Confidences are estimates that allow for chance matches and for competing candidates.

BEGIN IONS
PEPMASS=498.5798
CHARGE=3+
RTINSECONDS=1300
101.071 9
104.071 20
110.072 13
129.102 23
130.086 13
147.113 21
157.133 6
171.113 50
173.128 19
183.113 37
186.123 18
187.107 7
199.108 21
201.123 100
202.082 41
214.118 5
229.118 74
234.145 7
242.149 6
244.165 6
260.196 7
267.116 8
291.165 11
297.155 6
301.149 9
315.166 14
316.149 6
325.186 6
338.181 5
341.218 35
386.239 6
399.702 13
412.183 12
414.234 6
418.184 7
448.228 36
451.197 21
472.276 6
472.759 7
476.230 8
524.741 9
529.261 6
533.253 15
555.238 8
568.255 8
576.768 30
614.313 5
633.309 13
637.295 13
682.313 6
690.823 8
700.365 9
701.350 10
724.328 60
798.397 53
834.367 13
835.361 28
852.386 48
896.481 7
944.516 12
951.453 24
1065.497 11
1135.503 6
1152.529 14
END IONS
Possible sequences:
1) LDLSNVQSK(cm)C(cam)GSK [more likely than not]
Observed mass: 1492.718 Da
Peak annotations:
201.123 → a2
229.118 → b2
724.328 → y6
852.386 → y7
202.082 → int SN
576.768 → y10++
835.361 → y7-NH3
951.453 → y8
129.102 → y1-H2O
451.197 → y4
147.113 → y1
186.123 → int NV-CO
533.253 → y9++
1152.529 → y10
315.166 → int LSN
633.309 → y11++
130.086 → y1-NH3
637.295 → y5
291.165 → y3
1065.497 → y9
524.741 → y9-NH3++
101.071 → immonium Q
301.149 → int SNV
568.255 → y10-NH3++
690.823 → y12++
476.230 → y8++
418.184 → y7-NH3++
234.145 → y2
414.234 → int LSNV
297.155 → int LSN-H2O
682.313 → y12-NH3++
316.149 → int DLS
1135.503 → y10-NH3
214.118 → int NV

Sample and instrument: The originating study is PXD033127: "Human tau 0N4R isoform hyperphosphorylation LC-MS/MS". The origin of the sample is Homo sapiens. Experimental condition: material: recombinant tau 0N4R protein; genotype: wild type tau; treatment: PKA then SAPK4 phosphorylation. Protease: trypsin. Measurements were performed with Q Exactive as the instrument.